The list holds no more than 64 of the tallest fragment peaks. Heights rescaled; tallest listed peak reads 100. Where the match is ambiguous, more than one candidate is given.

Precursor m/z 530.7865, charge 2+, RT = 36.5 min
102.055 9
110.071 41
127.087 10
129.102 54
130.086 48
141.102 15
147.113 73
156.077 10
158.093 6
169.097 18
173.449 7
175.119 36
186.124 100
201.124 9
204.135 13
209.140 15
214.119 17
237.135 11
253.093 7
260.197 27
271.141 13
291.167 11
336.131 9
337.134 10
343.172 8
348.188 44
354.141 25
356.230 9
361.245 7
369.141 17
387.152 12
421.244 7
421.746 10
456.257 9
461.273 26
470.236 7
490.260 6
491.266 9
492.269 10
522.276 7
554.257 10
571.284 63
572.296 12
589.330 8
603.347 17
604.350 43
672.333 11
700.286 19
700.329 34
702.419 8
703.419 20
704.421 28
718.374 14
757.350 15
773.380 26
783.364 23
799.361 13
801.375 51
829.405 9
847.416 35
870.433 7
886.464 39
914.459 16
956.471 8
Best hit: RGEIDETLK
Reliability: 0.99
Close rivals: -
PTMs: none
Formula: C44H77N13O17
Monoisotopic mass: 1059.5560 Da
Mass error: +2.3 ppm
Share of listed intensity explained: 40%
Backbone bonds with an ion: 6 of 8
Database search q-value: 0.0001
Taxon: Fusobacterium nucleatum
Stretches of unproven order: R1-E3
Peak assignments: [(147.113, "y1"), (260.197, "y2"), (361.245, "y3"), (343.172, "b3"), (456.257, "b4"), (571.284, "b5"), (700.329, "b6"), (801.375, "b7"), (914.459, "b8"), (129.102, "y1-H2O"), (130.086, "y1-NH3"), (237.135, "y4-NH3++"), (554.257, "b5-NH3"), (783.364, "b7-H2O"), (672.333, "a6"), (773.380, "a7"), (886.464, "a8"), (522.276, "parent-NH3++"), (102.055, "E immonium")]
Another precursor seems to contribute: NVEEQIGSGK, charge 2, m/z 530.77; its peaks: y2 204.135, b2 214.119, y3 291.167, y4 348.188, y5 461.273, y6 589.330, y7 718.374, y8 847.416

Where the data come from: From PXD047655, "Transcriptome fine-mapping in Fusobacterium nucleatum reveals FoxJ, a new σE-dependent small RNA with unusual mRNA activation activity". Sample from Fusobacterium nucleatum subsp. nucleatum ATCC 23726. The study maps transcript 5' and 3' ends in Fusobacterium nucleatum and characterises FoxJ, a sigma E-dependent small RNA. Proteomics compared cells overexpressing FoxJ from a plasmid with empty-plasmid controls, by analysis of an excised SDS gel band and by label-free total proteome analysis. Conditions of this sample: strain: ATCC 23726; material: cells; genome: NZ_CP028109.1. Cleaved with trypsin. The instrument was Orbitrap Fusion, and the fragmentation method was HCD.